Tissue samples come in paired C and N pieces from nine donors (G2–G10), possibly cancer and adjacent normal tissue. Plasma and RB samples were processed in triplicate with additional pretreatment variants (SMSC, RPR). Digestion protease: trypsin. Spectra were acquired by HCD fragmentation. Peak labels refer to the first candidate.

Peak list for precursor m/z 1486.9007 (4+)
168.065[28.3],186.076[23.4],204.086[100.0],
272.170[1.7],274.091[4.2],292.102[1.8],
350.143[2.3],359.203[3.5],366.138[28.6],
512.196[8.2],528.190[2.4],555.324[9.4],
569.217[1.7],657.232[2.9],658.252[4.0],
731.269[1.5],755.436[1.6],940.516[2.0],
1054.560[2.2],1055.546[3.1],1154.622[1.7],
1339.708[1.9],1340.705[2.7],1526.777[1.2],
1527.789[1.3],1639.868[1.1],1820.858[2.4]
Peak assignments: none
Top hit: unidentified